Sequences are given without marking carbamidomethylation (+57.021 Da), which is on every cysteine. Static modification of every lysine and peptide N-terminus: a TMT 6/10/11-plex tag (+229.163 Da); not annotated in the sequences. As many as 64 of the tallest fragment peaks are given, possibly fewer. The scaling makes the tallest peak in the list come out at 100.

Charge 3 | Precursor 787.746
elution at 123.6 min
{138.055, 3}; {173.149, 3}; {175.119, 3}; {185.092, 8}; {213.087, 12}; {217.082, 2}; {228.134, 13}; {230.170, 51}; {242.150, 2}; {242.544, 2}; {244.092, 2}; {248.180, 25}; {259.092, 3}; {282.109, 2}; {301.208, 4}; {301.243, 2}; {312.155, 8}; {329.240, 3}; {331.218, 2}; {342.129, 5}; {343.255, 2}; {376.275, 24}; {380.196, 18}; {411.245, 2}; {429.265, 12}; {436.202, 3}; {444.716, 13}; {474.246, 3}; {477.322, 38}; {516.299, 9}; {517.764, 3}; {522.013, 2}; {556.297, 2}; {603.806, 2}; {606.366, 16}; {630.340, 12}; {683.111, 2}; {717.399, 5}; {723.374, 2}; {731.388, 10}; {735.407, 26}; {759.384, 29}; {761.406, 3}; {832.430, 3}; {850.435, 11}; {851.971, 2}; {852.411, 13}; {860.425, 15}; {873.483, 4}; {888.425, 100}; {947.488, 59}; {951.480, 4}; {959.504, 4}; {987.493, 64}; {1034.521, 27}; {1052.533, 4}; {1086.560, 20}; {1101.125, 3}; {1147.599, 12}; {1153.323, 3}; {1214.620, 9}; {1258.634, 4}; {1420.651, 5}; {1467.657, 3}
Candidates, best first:
- AQSNEEVVQLSPDEETK (0.99)
Bond coverage: 16 of 16; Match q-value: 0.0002; Source protein: 2-5A-dependent ribonuclease (RNASEL, Q05823); Position in protein: 544-560
Assignments: {"185.09": "internal SP", "213.09": "internal PD", "228.13": "internal VQ", "230.17": "intact tag", "242.15": "internal QL", "244.09": "internal NE", "259.09": "internal EE", "301.21": "b1", "342.13": "internal PDE", "376.28": "y1", "429.27": "b2", "474.25": "y6^2+", "477.32": "y2", "516.30": "b3", "517.76": "y7^2+", "606.37": "y3", "630.34": "b4", "717.40": "y4-H2O", "731.39": "a5", "735.41": "y4", "759.38": "b5", "832.43": "y5-H2O", "850.44": "y5", "860.43": "a6", "888.43": "b6", "947.49": "y6", "959.50": "a7", "987.49": "b7", "1034.52": "y7", "1086.56": "b8", "1147.60": "y8", "1214.62": "b9", "1258.63": "y9-NH3"}

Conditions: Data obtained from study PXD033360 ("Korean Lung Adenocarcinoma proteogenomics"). In terms of species, the sample is from Homo sapiens. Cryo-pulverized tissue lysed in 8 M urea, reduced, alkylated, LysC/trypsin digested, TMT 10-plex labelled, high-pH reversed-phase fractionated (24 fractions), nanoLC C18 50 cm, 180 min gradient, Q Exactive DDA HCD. Sample conditions: material: lung tissue; clinical group: never-smoker lung adenocarcinoma without EGFR or ALK alteration; extract: tryptic peptides, high-pH reversed-phase fraction, global proteome; fraction: 4. Digestion of the proteins employed trypsin. MS2 spectra: HCD, acquired on Q Exactive.